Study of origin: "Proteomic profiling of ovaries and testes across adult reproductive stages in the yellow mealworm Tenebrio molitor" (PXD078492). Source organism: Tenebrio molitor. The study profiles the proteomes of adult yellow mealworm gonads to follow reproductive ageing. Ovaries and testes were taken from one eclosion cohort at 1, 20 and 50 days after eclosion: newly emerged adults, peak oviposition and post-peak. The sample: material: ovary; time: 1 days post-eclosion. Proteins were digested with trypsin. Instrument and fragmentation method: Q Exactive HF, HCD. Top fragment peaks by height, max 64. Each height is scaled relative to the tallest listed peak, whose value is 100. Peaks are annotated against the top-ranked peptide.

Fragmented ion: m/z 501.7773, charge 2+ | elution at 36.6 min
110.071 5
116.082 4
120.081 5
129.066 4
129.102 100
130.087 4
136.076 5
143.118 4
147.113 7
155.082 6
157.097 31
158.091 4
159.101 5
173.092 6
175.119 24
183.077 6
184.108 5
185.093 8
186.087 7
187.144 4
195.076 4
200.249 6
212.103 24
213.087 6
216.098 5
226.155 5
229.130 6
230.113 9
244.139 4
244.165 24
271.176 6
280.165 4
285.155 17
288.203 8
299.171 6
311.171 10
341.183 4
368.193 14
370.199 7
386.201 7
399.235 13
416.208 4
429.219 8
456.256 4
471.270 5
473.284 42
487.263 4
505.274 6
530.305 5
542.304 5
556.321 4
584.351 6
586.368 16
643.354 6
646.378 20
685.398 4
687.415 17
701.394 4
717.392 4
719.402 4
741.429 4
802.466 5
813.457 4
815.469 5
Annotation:
ion	m/z
y(1) +K	147.113
y(2) +P	244.165
y(6)	646.378
y(8) +GV	802.466
y(1)-H2O	129.102
y(1)-NH3	130.087
y(2)-H2O	226.155
y(5)-H2O++	271.176
b(2)-H2O	183.077
a(2)	173.092
a(3)	230.113
Top hit: EAGVSLTTPK
How sure: 90%
Elemental formula: C43H75N11O16; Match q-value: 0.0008; Protein match: Apolipophorin (GEV33_014302, A0A8J6LD42); Residues: 2126-2135; Precursor neutral mass: 1001.540 Da; Residues whose order the peaks leave open: E1-A2, G3-V4, S5-T8